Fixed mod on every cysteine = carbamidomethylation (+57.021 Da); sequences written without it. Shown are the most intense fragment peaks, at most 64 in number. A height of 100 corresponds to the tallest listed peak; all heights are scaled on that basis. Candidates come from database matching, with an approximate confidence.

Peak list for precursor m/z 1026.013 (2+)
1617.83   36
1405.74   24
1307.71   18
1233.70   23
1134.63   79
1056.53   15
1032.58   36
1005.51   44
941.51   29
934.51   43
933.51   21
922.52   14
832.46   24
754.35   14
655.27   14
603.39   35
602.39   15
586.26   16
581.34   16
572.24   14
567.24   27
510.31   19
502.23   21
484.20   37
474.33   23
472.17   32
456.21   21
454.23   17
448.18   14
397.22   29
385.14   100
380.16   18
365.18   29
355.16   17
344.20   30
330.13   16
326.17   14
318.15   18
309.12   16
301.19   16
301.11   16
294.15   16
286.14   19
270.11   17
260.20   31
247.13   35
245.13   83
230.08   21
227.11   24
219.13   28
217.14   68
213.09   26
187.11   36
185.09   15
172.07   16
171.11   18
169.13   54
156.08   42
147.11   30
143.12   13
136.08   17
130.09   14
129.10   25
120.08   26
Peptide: GNATAEEAGGLSAAQAAALGLAH (0.85) / another sequence or form (0.15)
Theoretical neutral mass: 2050.0079 Da | Explained intensity: 11% | Cleavages seen: 8 of 22 | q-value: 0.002 | Measured neutral mass: 2050.011 Da | Residues the ladder does not order: G1-N2, A3-A8, G9-A13, A14-A17, G20-L21
Interpreted peaks:
156.08  y1
172.07  b2
227.11  y2
397.22  y4
510.31  y5
581.34  y6
655.27  b7-H2O
922.52  y10
1307.71  y15

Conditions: Organisms in this study: Spodoptera frugiperda and Trichoplusia ni. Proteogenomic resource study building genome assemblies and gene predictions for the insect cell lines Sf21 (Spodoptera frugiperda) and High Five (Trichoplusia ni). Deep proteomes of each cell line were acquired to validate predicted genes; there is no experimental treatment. The sample: strain: Sf21; material: cells; extract: tryptic peptides, high pH reversed-phase prefractionated; method: MaxQuant Andromeda peak list, HCD FTMS. Proteolysis: trypsin. Fragment m/z values are singly charged equivalents where a charge could be assigned, and as recorded otherwise.